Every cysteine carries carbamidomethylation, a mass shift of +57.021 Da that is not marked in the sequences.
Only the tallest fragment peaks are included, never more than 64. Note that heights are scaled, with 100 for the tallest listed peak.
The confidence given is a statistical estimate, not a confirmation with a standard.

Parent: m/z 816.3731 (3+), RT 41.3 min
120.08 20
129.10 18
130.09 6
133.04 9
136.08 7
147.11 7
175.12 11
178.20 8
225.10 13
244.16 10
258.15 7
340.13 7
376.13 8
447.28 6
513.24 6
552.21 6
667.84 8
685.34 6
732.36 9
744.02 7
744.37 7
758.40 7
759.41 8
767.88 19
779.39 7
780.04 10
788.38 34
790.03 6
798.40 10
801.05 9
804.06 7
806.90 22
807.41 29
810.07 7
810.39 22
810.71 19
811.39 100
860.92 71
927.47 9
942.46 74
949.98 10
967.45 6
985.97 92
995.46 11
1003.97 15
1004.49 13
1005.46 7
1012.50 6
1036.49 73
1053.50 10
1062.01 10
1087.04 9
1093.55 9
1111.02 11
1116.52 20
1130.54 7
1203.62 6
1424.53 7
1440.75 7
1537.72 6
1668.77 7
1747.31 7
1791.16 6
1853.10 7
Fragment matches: 175.12 y(1), 667.84 y(11)(2+), 732.36 y(12)(2+), 767.88 y(13)(2+), 811.39 y(14)(2+), 860.92 y(15)(2+), 942.46 y(16)(2+), 985.97 y(17)(2+), 1036.49 y(18)(2+), 1116.52 y(19)(2+), 376.13 b(4), 120.08 immonium F, 133.04 immonium C(cam), 136.08 immonium Y
First choice: SGACTSYVSAEQEVVRGFSCPR 90%
Mods: only the fixed ones
Mass error: -1.3 ppm
Bond coverage: 10 of 21
Neutral mass: 2446.097 Da
Stretches of unproven order: S1-A3, Q12-P21

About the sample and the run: Conditions of this sample: run type: standard. Fragmentation = HCD. Sample: chemically synthesised peptides.